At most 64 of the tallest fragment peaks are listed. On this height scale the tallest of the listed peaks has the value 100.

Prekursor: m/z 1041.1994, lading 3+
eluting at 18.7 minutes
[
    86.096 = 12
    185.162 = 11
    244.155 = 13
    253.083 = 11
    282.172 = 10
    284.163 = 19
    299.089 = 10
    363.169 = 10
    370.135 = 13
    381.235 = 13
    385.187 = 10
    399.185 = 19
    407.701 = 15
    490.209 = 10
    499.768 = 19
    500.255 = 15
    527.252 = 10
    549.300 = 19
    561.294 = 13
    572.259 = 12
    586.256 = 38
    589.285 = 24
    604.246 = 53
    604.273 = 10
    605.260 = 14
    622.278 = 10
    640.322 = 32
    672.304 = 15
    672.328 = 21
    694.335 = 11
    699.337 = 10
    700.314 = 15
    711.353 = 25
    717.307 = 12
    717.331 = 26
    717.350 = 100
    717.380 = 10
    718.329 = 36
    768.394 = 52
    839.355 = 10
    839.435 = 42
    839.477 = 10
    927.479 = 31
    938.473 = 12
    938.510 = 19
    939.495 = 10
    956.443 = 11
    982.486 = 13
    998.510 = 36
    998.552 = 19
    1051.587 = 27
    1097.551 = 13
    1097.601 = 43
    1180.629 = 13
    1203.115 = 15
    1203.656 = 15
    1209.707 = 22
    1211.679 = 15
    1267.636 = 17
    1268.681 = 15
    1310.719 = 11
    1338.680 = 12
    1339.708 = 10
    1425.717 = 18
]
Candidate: [Carbamidomethyl]-APYTDLPIAVLVNGGSASASEIVAGALQDHK
Confidence: very low
Alternatives: APYTD[Carbamidomethyl]LPIAVLVNGGSASASEIVAGALQDHK - very low
The doubt is over which residue is modified.
Precursor neutral mass: 3120.576 Da
Annotated peaks for the leading candidate:
y4: 527.252
y7 +GAL: 768.394
y8 +A: 839.435
y9 +V: 938.510
y10 +I: 1051.587
y11 +E: 1180.629
y12 +S: 1267.636
y13 +A: 1338.680
y14 +S: 1425.717
y23^2: 1097.551
b5: 605.260
b6 +L: 718.329
b11: 1211.679
b12 +V: 1310.719
y6-17: 694.335
b6-18: 700.314
Imm-L/I: 86.096

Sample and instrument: Sample conditions: organism: Helicobacter pylori. Peptides were produced with trypsin as the protease.